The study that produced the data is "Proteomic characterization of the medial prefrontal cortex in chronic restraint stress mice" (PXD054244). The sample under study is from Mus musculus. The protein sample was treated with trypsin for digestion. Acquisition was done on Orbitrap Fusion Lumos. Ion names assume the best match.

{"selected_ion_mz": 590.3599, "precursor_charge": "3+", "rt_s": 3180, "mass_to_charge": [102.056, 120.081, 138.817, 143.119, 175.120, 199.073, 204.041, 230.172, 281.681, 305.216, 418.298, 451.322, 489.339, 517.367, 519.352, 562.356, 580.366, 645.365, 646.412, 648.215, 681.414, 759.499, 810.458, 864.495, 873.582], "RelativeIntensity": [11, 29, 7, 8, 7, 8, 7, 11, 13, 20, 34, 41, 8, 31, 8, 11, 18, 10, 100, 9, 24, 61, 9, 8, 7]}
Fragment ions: 451.322 y1 +K[TMTpro], 580.366 y2 +E, 681.414 y3 +T, 810.458 y4 +E, 418.298 b1 +[TMTpro]-I, 517.367 b2 +V, 646.412 b3 +E, 759.499 b4 +L, 562.356 y2-H2O, 281.681 y2-H2O 2+, 102.056 imm. E, 305.216 cleaved tag
Peptide call: [TMTpro]-IVELLSETEK[TMTpro]
How sure: 99%
Mods: a TMTpro tag on the N-terminus and a TMTpro tag on K10; Molecular formula: C67[13C]14H139N13[15N]4O25; Monoisotopic mass: 1768.0479 Da; Backbone bonds with an ion: 8 of 9; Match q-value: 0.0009; From protein: A-kinase anchor protein 9 (Akap9, Q70FJ1); Protein's organism: Mus musculus; Observed mass: 1768.058 Da